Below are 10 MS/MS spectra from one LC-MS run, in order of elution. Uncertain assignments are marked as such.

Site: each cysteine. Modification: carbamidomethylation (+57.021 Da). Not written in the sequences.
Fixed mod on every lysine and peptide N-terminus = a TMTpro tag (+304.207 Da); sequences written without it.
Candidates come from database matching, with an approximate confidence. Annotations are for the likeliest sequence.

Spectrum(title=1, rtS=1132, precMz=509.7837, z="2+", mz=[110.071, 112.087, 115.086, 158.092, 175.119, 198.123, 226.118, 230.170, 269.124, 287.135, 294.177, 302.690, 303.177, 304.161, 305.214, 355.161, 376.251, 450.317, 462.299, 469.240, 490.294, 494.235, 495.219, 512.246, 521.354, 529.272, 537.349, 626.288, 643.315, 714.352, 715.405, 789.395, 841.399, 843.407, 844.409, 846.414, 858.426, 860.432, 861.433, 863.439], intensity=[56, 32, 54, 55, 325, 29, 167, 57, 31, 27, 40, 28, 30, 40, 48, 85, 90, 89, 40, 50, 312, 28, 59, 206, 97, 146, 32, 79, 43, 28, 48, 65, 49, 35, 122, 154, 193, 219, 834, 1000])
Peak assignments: -
Best candidate: no peptide assigned
Measured neutral mass: 1017.553 Da

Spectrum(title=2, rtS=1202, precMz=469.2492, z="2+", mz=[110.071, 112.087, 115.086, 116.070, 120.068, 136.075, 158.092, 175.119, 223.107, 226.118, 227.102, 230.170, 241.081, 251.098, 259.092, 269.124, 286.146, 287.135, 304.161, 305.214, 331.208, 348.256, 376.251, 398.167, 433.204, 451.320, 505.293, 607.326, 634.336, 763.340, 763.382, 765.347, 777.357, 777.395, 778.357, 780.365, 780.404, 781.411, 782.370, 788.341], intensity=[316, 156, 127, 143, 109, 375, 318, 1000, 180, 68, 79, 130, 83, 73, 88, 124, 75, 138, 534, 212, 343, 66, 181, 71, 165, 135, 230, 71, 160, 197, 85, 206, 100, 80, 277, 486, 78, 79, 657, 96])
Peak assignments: -
Best candidate: no reliable match
Measured neutral mass: 936.484 Da

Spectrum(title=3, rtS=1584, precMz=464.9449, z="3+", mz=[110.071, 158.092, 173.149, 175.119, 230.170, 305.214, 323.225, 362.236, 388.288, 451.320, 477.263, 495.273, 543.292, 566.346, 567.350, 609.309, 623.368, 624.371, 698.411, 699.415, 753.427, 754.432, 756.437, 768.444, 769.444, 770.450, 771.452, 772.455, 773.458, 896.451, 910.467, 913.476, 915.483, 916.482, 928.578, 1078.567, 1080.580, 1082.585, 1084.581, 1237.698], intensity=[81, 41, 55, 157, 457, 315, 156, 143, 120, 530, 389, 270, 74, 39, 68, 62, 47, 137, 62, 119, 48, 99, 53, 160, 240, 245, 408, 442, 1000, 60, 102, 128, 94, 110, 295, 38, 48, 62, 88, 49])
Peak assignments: immonium H = 110.071 | cleaved tag = 305.214 | y1 = 451.320 | y2 = 566.346 | y3 = 623.368 | b3 = 699.415 | b4-NH3 = 753.427 | y6-NH3 = 915.483
Best candidate: RTHAGDK 0.55
Measured neutral mass: 1391.813 Da

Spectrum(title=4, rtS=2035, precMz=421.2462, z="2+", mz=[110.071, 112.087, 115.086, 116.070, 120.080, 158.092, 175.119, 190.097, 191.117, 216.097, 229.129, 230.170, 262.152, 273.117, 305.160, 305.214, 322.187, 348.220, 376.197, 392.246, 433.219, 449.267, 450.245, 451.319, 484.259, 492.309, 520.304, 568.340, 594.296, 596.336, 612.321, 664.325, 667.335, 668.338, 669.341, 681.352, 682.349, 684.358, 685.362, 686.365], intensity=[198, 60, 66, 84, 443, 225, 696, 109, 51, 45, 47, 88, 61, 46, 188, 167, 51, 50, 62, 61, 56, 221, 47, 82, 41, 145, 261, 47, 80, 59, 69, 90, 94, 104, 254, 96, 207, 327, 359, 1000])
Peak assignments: -
Best candidate: no confident match
Measured neutral mass: 840.478 Da

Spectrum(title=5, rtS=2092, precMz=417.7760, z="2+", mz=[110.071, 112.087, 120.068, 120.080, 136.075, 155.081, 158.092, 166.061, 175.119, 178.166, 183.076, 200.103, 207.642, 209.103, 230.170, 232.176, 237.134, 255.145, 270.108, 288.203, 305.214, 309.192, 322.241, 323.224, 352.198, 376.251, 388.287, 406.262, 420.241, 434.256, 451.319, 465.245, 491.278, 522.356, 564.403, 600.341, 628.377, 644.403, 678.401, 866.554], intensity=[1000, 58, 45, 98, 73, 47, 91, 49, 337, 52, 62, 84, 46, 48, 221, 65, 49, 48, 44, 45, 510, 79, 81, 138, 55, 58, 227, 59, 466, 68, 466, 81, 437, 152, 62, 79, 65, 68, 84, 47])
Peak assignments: -
Best candidate: no reliable match
Measured neutral mass: 833.537 Da

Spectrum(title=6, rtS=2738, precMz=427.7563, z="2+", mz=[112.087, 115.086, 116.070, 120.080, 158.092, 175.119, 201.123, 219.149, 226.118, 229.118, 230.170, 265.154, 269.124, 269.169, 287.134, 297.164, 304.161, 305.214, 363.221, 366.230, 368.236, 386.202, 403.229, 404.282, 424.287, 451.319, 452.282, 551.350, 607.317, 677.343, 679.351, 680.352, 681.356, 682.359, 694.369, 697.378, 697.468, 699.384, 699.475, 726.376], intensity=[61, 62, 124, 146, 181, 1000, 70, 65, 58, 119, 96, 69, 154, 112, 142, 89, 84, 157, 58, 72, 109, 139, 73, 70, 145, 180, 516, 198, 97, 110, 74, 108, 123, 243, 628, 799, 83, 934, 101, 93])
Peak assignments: -
Best candidate: no reliable match
Measured neutral mass: 853.498 Da

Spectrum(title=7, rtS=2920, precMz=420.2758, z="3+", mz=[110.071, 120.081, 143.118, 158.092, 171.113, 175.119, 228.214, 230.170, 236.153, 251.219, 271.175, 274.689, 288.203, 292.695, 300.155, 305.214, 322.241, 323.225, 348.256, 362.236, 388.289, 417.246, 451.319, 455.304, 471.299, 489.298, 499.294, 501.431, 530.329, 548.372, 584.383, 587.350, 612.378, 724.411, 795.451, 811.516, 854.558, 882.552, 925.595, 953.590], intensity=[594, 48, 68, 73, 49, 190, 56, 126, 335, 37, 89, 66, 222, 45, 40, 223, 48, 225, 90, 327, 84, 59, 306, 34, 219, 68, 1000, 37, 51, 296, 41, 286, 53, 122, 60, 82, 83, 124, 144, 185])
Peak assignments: -
Best candidate: unknown
Measured neutral mass: 1257.806 Da

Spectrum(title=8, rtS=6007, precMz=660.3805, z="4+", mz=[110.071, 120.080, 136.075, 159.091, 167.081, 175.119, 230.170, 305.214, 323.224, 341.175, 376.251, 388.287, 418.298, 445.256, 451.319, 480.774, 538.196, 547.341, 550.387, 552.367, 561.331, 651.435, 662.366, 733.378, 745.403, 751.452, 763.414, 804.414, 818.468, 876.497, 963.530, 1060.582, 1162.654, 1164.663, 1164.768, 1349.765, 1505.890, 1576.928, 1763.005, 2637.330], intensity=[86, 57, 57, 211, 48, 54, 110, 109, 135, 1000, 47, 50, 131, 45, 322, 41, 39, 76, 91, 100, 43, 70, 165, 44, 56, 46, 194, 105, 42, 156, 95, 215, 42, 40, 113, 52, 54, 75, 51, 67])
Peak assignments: -
Best candidate: unidentified
Measured neutral mass: 2637.493 Da

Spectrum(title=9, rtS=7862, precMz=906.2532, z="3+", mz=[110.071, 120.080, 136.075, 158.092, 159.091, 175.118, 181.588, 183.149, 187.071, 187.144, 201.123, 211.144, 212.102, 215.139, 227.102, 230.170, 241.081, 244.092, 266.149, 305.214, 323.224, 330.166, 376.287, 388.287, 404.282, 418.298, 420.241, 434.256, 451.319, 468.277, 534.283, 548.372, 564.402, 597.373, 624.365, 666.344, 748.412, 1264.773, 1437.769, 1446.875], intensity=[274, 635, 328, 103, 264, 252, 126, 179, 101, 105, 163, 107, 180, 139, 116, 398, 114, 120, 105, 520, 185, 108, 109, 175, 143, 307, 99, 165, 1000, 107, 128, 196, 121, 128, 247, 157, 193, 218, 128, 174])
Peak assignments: -
Best candidate: not identified
Measured neutral mass: 2715.738 Da

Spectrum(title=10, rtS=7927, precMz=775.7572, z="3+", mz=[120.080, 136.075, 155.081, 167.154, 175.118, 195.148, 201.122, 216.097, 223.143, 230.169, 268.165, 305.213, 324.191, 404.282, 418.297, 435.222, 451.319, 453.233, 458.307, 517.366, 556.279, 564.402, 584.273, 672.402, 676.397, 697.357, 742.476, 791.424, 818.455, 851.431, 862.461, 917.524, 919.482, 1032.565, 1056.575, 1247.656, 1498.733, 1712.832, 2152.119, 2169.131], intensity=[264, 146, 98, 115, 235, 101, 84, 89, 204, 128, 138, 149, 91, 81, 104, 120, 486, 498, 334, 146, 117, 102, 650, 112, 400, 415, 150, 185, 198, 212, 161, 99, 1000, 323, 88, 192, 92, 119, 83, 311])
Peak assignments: -
Best candidate: unidentified
Measured neutral mass: 2324.250 Da

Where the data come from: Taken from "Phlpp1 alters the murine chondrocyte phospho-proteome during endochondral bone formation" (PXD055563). Sampled organism(s): Mus musculus. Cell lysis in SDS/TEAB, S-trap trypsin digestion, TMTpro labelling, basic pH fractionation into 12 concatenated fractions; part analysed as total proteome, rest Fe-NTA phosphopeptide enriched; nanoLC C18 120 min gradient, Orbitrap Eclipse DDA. Proteolysis: trypsin.